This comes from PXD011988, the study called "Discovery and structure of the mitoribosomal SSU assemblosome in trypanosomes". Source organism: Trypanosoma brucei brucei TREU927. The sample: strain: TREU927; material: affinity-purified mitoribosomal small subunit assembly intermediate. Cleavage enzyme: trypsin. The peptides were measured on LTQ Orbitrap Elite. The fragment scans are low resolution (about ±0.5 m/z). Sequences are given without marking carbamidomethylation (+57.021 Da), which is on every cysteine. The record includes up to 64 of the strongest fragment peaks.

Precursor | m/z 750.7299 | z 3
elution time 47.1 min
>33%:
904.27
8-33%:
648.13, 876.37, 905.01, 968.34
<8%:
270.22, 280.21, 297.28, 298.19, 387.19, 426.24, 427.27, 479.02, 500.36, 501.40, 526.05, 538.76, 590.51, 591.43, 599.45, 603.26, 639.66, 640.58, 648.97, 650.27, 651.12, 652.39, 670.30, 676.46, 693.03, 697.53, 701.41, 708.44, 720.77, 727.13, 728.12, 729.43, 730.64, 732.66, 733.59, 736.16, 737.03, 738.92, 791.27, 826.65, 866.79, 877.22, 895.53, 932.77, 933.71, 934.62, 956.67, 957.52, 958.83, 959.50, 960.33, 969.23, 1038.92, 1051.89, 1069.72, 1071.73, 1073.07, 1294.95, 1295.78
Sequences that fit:
* KSSHLVLTLAEDPEMVLPDR 0.99
Calculated monoisotopic mass: 2249.1726 Da
Precursor mass error: -2.1 ppm
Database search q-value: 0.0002
Protein: Ribosomal protein L22p/L17e (Tb07.13M20.680, Q57Y86)
Species: Trypanosoma brucei
Neutral mass: 2249.168 Da
Ion assignments: 648.13 b12++; 876.37 b16++; 956.67 y8; 932.77 b17++; 500.36 y4; 650.27 y17+++; 479.02 y8++; 826.65 b15++; 387.19 y3; 590.51 b11++; 599.45 y5; 957.52 y8 iso1; 501.40 y4 iso1